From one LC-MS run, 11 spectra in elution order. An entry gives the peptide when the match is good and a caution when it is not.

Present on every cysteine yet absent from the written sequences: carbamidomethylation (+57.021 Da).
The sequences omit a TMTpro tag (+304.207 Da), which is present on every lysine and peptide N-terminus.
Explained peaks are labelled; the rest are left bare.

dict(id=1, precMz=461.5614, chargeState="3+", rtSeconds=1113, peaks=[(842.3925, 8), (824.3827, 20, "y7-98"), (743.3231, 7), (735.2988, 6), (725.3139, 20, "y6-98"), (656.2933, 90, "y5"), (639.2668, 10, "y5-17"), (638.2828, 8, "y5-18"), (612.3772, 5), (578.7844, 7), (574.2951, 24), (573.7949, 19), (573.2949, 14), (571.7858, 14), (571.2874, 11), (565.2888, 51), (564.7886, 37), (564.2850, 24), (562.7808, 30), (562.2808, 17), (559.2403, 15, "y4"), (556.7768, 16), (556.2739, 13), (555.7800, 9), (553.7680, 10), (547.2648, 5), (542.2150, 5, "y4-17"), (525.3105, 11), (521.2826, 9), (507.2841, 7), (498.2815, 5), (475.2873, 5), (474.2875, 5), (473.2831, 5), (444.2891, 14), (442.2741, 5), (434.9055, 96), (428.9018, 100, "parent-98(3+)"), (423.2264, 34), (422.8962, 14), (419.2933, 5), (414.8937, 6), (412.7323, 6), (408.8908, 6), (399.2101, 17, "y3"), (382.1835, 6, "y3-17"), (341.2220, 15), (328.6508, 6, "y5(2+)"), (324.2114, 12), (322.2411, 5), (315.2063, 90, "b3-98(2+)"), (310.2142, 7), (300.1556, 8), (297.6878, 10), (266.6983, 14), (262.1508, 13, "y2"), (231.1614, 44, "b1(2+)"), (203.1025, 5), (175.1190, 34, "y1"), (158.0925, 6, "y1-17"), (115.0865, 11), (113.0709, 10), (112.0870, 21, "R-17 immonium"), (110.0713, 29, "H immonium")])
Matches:
#1 RVS(ph)PCHSR 0.99
Calculated monoisotopic mass: 1381.6611 Da; Precursor mass error: +0.9 ppm; Share of listed intensity explained: 45%

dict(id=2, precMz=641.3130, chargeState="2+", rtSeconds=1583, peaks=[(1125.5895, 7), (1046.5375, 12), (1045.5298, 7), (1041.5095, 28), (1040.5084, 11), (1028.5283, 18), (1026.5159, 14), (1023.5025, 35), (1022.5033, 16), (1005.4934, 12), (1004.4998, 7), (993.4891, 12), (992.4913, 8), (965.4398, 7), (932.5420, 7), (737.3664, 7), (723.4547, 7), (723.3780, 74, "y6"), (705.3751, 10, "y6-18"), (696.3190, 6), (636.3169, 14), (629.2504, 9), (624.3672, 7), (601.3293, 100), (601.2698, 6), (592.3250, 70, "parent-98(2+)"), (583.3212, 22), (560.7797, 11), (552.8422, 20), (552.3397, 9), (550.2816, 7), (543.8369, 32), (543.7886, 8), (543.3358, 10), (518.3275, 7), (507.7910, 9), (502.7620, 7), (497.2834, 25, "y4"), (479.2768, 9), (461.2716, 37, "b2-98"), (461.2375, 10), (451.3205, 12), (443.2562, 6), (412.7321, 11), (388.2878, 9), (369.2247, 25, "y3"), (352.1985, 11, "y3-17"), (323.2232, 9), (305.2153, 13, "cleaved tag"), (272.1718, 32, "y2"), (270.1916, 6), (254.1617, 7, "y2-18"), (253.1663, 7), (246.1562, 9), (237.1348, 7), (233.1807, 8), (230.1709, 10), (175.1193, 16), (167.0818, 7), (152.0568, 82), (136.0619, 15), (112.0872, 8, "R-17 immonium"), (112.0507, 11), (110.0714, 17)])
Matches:
#1 SS(ph)PEQPRP 0.90
#2 S(ph)SPEQPRP 0.05
Calculated monoisotopic mass: 1280.6087 Da; Precursor mass error: +2.2 ppm; Share of listed intensity explained: 29%

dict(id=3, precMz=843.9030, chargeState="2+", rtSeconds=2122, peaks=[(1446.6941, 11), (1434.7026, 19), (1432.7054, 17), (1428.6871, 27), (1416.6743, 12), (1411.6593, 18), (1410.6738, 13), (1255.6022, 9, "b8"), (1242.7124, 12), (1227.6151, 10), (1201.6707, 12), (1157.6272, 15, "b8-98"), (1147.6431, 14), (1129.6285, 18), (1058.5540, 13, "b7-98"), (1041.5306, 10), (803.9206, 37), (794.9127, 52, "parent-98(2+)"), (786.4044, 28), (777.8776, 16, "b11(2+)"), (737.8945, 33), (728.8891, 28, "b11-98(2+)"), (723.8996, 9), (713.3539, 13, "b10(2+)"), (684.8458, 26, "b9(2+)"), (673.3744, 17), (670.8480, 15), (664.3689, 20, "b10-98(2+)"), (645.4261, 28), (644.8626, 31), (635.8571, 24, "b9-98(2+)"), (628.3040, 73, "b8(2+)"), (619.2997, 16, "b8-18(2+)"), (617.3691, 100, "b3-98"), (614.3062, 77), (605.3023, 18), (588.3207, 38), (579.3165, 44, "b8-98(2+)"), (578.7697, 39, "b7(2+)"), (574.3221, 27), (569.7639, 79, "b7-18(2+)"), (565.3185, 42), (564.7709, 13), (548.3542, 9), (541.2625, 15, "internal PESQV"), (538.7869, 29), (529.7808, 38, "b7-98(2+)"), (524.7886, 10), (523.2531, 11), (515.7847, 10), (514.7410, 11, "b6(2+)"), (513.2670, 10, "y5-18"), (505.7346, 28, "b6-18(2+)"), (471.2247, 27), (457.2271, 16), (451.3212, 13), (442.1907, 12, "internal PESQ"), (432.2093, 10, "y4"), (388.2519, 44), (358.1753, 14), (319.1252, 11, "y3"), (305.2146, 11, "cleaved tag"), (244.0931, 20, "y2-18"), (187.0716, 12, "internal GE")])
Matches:
#1 SRS(ph)PESQVIGEN 0.98
Calculated monoisotopic mass: 1685.7946 Da; Precursor mass error: -1.9 ppm; Share of listed intensity explained: 49%

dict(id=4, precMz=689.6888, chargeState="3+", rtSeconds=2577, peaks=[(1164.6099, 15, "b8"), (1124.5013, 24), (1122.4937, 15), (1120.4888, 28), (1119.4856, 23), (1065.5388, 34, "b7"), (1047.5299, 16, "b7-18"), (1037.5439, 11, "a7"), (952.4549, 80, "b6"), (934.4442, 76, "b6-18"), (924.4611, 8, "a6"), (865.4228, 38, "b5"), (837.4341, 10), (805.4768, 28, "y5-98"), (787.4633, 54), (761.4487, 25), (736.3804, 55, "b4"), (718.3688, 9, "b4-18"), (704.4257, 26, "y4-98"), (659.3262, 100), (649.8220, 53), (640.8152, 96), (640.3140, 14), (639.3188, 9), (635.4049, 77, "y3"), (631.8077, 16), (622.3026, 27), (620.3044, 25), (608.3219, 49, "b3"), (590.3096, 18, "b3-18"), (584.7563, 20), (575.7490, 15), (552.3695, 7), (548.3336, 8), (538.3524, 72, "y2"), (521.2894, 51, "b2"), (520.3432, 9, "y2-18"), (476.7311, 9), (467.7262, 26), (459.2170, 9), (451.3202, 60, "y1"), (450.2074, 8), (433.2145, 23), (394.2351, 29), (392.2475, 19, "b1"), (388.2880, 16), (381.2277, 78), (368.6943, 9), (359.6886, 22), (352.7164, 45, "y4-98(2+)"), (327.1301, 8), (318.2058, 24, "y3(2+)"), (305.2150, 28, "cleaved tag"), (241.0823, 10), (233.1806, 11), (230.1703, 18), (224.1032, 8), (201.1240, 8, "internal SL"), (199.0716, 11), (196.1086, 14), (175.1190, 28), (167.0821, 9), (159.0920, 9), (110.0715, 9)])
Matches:
#1 SESQESLVTS(ph)PSK 0.98
Calculated monoisotopic mass: 2066.0430 Da; Precursor mass error: +0.8 ppm; Share of listed intensity explained: 48%

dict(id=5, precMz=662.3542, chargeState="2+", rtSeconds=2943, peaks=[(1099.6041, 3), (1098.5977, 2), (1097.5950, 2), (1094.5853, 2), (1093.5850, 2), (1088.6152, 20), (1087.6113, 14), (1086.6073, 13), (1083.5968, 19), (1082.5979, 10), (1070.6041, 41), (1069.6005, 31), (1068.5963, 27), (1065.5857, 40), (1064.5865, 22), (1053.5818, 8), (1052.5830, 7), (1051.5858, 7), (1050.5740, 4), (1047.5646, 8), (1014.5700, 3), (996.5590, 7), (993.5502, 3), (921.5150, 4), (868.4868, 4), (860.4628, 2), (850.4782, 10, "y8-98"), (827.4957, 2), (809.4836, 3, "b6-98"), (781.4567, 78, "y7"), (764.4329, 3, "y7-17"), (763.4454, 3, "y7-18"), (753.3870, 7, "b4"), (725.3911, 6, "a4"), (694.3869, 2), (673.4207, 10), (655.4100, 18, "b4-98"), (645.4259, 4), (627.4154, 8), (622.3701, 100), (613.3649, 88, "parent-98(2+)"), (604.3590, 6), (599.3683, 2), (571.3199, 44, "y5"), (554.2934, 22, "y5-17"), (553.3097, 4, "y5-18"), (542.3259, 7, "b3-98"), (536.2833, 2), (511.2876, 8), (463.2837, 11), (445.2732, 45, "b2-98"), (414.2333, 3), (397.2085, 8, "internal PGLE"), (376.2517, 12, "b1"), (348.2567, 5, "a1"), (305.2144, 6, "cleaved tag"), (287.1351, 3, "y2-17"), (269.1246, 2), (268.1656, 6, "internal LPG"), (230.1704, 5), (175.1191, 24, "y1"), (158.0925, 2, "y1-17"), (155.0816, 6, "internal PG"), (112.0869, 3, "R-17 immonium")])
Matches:
#1 AS(ph)PLPGLER 0.99
Calculated monoisotopic mass: 1322.6920 Da; Precursor mass error: +1.4 ppm; Share of listed intensity explained: 46%

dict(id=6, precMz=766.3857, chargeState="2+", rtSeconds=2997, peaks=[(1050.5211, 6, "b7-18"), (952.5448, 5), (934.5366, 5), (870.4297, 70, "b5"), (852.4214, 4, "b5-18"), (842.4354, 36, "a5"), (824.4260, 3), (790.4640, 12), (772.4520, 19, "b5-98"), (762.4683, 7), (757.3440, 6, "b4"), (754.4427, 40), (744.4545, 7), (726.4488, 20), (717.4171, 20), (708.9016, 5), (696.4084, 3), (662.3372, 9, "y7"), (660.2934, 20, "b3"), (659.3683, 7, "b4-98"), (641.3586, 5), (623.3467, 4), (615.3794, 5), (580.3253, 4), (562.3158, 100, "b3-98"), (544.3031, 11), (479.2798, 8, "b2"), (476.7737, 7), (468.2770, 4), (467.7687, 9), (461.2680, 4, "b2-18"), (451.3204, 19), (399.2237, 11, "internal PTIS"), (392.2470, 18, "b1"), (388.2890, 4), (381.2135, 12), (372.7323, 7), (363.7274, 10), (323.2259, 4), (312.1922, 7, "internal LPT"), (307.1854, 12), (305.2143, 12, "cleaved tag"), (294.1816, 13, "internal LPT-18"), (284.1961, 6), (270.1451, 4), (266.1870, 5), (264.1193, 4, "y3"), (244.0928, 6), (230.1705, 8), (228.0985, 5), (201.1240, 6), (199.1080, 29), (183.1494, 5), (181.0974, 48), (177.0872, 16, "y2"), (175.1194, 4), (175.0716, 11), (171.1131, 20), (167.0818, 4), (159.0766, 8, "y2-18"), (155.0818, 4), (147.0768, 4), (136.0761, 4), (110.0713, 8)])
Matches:
#1 SST(ph)PLPTISSSA 0.95
Calculated monoisotopic mass: 1530.7503 Da; Precursor mass error: +4.3 ppm; Share of listed intensity explained: 47%

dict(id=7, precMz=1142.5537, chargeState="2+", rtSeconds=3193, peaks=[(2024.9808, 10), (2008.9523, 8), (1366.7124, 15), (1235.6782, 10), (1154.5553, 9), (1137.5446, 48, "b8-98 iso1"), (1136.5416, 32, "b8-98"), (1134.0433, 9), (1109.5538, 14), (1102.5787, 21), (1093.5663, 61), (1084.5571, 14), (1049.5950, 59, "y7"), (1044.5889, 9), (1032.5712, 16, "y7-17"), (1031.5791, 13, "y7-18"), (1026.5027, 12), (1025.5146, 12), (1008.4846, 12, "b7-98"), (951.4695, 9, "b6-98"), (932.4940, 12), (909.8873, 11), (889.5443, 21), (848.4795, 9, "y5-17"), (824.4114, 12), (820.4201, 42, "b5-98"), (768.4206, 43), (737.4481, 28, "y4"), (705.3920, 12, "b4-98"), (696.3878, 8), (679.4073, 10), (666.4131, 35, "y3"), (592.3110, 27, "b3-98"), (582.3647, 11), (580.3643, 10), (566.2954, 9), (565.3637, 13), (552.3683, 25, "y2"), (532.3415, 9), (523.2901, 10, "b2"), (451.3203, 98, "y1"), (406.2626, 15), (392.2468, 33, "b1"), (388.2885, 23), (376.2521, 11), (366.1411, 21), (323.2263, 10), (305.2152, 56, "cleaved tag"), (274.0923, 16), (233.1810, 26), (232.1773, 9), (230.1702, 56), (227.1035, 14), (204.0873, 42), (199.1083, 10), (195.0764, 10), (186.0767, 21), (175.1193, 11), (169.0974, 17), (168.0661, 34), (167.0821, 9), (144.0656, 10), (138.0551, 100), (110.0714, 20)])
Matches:
#1 SMS(ph)LDMGQPSQANTK picked at isotope +1 0.95
Calculated monoisotopic mass: 2282.0933 Da; Share of listed intensity explained: 40%

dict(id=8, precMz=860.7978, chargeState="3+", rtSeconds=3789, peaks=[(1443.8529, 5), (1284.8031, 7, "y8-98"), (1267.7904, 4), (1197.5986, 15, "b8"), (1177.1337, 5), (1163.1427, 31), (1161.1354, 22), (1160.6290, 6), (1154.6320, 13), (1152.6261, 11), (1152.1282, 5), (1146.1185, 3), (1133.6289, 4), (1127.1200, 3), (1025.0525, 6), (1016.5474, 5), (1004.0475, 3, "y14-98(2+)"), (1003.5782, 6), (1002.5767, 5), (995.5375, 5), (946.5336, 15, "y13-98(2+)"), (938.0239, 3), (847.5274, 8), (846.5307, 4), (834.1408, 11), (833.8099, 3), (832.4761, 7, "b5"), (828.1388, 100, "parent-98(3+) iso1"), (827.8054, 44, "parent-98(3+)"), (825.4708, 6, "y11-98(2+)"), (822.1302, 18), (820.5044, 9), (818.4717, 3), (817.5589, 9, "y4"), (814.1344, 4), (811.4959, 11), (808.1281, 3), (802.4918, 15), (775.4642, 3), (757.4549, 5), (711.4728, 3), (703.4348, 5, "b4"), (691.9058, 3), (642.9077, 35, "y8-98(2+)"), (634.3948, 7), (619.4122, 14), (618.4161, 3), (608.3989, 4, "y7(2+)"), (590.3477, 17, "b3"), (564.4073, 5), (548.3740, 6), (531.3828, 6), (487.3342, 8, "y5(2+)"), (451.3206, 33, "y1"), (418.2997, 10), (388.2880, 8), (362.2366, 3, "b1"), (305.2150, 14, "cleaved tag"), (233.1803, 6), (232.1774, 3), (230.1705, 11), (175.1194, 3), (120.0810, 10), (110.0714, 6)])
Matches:
#1 GLDIESYDS(ph)LERPLRK picked at isotope +1 0.98
Calculated monoisotopic mass: 2578.3653 Da; Share of listed intensity explained: 49%

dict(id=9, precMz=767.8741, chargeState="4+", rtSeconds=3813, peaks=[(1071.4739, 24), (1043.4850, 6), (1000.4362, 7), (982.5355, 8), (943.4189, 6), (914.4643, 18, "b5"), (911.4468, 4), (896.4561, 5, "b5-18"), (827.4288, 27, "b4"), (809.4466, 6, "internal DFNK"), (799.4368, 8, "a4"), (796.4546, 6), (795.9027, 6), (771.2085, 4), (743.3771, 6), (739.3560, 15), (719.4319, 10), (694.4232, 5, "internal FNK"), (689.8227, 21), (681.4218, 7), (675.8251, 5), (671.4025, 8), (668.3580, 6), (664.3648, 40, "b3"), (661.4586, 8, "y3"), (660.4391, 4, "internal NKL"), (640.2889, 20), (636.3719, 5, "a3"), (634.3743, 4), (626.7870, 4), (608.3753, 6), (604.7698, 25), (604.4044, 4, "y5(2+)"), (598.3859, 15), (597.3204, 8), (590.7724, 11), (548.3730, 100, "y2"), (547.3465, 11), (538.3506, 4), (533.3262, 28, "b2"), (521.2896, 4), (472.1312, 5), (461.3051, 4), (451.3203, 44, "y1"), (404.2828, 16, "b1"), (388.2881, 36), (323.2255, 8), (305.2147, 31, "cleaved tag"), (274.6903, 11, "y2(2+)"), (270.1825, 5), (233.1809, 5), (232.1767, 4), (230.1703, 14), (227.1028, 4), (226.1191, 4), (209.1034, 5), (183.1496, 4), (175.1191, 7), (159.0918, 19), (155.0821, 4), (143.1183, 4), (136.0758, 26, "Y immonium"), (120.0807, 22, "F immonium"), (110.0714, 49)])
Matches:
#1 VEMYSGS(ph)DDDDDFNKLPK picked at isotope +1 0.85
#2 VEMYS(ph)GSDDDDDFNKLPK picked at isotope +1 0.05
Calculated monoisotopic mass: 3066.4715 Da; Share of listed intensity explained: 48%

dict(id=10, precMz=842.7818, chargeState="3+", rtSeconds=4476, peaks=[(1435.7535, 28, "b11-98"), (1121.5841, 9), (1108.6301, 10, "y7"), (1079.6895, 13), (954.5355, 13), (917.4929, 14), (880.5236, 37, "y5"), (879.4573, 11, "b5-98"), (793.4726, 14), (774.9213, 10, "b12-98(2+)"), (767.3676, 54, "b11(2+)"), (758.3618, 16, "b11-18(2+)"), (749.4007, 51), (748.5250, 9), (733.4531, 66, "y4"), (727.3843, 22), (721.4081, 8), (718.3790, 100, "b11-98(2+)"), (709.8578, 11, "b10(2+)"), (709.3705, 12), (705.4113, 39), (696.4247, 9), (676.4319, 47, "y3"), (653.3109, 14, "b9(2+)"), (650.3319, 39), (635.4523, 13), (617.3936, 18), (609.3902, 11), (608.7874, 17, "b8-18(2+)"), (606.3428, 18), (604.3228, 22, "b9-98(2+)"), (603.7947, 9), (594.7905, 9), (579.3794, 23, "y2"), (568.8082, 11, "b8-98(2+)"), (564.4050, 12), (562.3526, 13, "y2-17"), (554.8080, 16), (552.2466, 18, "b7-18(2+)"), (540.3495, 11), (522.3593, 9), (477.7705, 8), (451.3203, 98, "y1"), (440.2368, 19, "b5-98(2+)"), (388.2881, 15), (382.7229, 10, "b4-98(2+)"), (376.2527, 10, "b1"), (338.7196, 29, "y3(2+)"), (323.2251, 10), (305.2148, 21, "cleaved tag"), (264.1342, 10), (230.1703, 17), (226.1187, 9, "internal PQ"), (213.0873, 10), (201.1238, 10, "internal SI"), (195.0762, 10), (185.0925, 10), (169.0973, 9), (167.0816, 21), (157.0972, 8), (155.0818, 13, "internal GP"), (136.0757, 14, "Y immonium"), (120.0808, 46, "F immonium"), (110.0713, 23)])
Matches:
#1 ARYS(ph)DGSIALDIFGPQK 0.98
Calculated monoisotopic mass: 2525.3176 Da; Precursor mass error: +2.3 ppm; Share of listed intensity explained: 60%

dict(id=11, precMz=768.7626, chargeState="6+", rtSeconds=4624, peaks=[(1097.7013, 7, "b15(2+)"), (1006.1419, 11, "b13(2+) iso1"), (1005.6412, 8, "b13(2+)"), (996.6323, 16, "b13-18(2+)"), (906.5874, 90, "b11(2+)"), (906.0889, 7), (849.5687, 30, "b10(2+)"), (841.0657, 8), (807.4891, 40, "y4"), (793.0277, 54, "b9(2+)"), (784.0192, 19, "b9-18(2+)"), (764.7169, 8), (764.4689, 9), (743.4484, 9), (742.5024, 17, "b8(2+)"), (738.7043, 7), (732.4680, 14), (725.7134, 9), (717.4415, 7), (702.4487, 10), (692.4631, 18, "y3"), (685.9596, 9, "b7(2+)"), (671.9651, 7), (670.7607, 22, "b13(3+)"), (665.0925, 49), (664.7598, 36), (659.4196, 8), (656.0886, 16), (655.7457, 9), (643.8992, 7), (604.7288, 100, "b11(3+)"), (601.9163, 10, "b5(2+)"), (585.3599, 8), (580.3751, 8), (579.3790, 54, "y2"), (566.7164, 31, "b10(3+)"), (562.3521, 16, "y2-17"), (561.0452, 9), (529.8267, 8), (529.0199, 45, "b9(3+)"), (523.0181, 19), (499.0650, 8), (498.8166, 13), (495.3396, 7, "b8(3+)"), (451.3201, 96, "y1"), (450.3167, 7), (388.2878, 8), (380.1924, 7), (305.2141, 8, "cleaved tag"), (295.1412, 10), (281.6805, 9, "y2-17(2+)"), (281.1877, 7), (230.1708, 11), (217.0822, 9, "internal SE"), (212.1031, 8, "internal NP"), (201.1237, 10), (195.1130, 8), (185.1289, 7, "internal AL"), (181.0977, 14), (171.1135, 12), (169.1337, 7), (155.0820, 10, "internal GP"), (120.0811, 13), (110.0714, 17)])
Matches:
#1 RKPVLPALTINPTIAEGPS(ph)PTSEGASEANLVDLQK picked at isotope +1 0.50
#2 RKPVLPALTINPTIAEGPSPTSEGAS(ph)EANLVDLQK picked at isotope +1 0.15
#3 RKPVLPALTINPTIAEGPSPTS(ph)EGASEANLVDLQK picked at isotope +1 0.15
#4 RKPVLPALTINPTIAEGPSPT(ph)SEGASEANLVDLQK picked at isotope +1 0.05

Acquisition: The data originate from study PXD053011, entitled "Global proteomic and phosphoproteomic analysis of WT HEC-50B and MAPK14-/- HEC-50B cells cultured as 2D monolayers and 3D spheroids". In terms of species, the sample is from Homo sapiens. Recorded for this sample: strain: HEC-50B; material: cells; time: 12 days culture; extract: phosphopeptides (Fe-NTA enrichment); mixed conditions: wild type and MAPK14 knockout, 2D monolayer and 3D spheroid; fraction: 3. The protein sample was treated with trypsin for digestion. Spectra were recorded on Orbitrap Exploris 480 using HCD fragmentation.